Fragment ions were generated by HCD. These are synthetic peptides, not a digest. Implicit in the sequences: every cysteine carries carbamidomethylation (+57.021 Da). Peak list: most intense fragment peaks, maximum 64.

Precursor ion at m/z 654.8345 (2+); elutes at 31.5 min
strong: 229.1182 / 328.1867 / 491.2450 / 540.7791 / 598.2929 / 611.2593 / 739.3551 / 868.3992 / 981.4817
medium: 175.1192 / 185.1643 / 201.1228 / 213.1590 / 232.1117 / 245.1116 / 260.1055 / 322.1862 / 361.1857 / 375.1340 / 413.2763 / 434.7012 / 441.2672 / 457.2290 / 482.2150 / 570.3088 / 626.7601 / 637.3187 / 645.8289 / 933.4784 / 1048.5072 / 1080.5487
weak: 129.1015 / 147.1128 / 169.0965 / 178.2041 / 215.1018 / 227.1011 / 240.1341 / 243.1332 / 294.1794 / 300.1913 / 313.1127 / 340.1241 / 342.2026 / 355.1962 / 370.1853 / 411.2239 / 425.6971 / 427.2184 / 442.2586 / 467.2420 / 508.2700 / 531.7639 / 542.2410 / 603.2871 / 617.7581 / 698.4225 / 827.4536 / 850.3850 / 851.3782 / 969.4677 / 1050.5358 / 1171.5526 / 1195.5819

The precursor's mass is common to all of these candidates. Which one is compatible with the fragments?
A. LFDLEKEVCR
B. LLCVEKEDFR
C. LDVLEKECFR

Selected: C, LDVLEKECFR.

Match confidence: very strong, 99%
Ion assignments:
y1: 175.1192
int(VL-CO): 185.1643
a2: 201.1228
int(VL): 213.1590
int(DV): 215.1018
b2: 229.1182
int(LE): 243.1332
a3: 300.1913
y2: 322.1862
b3: 328.1867
int(VLE): 342.2026
y5 2+: 370.1853
a4: 413.2763
y6-H2O 2+: 425.6971
y6 2+: 434.7012
b4: 441.2672
int(DVLE): 457.2290
y3: 482.2150
y7 2+: 491.2450
y8 2+: 540.7791
b5: 570.3088
y9 2+: 598.2929
y4: 611.2593
precursor-H2O 2+: 645.8289
y5: 739.3551
b7: 827.4536
y6-H2O: 850.3850
y6-NH3: 851.3782
y6: 868.3992
b8-H2O: 969.4677
y7: 981.4817
y8: 1080.5487
y9: 1195.5819